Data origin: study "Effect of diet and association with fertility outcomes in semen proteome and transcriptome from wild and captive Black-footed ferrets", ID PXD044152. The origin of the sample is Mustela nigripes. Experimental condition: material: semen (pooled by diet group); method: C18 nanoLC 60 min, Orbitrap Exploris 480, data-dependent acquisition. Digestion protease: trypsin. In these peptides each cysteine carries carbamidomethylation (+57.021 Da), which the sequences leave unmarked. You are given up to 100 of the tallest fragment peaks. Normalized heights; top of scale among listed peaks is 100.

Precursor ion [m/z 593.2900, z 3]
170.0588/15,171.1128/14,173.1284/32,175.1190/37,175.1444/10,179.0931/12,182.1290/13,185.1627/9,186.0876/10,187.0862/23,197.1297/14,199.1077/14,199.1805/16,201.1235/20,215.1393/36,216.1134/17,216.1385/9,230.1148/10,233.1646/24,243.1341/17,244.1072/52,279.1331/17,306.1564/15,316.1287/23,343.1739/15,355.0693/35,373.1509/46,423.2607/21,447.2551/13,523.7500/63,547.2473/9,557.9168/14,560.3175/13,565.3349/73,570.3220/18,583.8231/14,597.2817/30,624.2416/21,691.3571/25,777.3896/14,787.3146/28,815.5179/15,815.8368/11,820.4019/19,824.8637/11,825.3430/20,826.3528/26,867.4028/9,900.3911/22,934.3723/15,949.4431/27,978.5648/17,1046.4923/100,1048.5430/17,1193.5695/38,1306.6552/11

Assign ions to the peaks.
423.2607 [y3] | 560.3175 [y4] | 691.3571 [y5] | 820.4019 [y6] | 949.4431 [y7] | 1046.4923 [y8] | 523.7500 [y8++] | 1193.5695 [y9] | 597.2817 [y9++] | 1306.6552 [y10] | 343.1739 [b3] | 373.1509 [int. GWE] | 624.2416 [int. PEEMH]

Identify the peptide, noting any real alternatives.
VGWEIFPEEMHYLK, 99%

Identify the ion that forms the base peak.
m/z 1046.4923 is due to y8, that is, the last 8 residues (PEEMHYLK), charge 1+.

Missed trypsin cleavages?
The peptide contains none.

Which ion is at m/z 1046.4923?
The peak at m/z 1046.4923 is assigned to y8, which represents the last 8 residues (PEEMHYLK), charge 1+.

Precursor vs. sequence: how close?
The m/z should be 593.2921 in theory, so the error is -3.6 ppm.